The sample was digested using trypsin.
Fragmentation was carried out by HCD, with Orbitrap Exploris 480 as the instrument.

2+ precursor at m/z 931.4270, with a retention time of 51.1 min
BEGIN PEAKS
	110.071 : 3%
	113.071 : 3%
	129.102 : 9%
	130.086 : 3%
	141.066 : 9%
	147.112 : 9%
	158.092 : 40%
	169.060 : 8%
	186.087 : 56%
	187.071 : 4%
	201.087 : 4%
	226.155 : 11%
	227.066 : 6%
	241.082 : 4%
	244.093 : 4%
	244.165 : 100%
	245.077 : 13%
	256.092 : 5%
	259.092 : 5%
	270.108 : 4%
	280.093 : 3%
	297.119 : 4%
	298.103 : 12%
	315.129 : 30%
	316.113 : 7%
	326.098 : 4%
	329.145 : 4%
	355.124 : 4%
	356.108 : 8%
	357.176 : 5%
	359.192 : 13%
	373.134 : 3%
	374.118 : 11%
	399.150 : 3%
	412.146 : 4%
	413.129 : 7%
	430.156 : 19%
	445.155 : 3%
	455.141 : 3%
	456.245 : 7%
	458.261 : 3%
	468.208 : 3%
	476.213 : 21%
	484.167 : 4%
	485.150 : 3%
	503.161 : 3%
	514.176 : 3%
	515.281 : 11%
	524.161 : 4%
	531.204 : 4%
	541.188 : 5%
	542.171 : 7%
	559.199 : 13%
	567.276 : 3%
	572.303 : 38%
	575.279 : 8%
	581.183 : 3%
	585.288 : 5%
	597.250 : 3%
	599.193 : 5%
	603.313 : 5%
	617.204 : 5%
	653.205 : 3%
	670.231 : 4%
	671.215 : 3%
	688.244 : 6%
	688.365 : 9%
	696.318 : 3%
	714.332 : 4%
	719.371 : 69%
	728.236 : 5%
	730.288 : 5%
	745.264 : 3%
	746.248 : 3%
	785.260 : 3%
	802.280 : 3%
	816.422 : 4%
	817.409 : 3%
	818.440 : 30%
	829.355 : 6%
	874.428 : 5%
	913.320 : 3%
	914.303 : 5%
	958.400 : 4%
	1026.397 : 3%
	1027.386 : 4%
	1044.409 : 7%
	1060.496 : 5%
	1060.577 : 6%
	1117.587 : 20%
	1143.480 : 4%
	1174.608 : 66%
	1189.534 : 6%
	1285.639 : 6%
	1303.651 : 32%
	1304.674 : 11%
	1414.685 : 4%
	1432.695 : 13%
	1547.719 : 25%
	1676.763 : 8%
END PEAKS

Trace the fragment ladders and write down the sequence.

With a charge of 2+, the precursor at m/z 931.4270 amounts to 1860.839 Da as a neutral molecule.

The y series is read from the C-terminus and starts from water plus a proton (19.018):
y1 147.112: +128.094 = K
y2 244.165: +97.053 = P
y3 359.192: +115.027 = D
y4 458.261: +99.069 = V
y5 515.281: +57.020 = G
y6 572.303: +57.022 = G
y7 719.371: +147.068 = F
y8 818.440: +99.069 = V
y 1117.587: +299.147 = possibly L/I + W
y 1174.608: +57.021 = G
y 1303.651: +129.043 = E
y 1432.695: +129.044 = E
y 1547.719: +115.024 = D
y 1676.763: +129.044 = E
Whole peptide (MH+) minus the last y ion: 185.08 = possibly A + N, or G + Q

b ions in order from the N-terminus, measured from a proton (1.007):
b2 186.087: +185.080 = possibly A + N, or G + Q
b3 315.129: +129.042 = E
b4 430.156: +115.027 = D
b5 559.199: +129.043 = E
b6 688.244: +129.045 = E
b7 745.264: +57.020 = G
b8 802.280: +57.016 = G
b10 1044.409: +242.129 = possibly E + L/I, or K + N
b11 1143.480: +99.071 = V

That gives (185.080 Da)EDEEGG(242.129 Da)VFGGVDPK; these steps do not settle the rest.

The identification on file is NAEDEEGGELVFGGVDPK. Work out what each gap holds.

NA accounts for the 185.080 gap (calc. 185.080).
EL accounts for the 242.129 gap (calc. 242.127).
Total: 1860.838 Da calculated, 1860.839 Da from the precursor.

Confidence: 99%
Assigned peaks:
mz,ion
129.102,y1-18
130.086,y1-17
147.112,y1
158.092,a2
169.060,b2-17
186.087,b2
187.071,internal-EG
201.087,internal-AE
226.155,y2-18
227.066,internal-ED-18
241.082,internal-EE-18
244.093,internal-EGG
244.165,y2
245.077,internal-ED
259.092,internal-EE
297.119,b3-18
298.103,b3-17
315.129,b3
316.113,internal-AED
329.145,internal-GGVD
356.108,internal-EDE-18
357.176,internal-GGEL
359.192,y3
373.134,internal-EEGG
374.118,internal-EDE
412.146,b4-18
413.129,b4-17
430.156,b4
445.155,internal-AEDE
458.261,y4
503.161,internal-EDEE
515.281,y5
531.204,a5
541.188,b5-18
542.171,b5-17
559.199,b5
572.303,y6
670.231,b6-18
671.215,b6-17
688.244,b6
719.371,y7
728.236,b7-17
745.264,b7
785.260,b8-17
802.280,b8
818.440,y8
913.320,b9-18
914.303,b9-17
1026.397,b10-18
1027.386,b10-17
1044.409,b10
1117.587,y11
1143.480,b11
1174.608,y12
1285.639,y13-18
1303.651,y13
1414.685,y14-18
1432.695,y14
1547.719,y15
1676.763,y16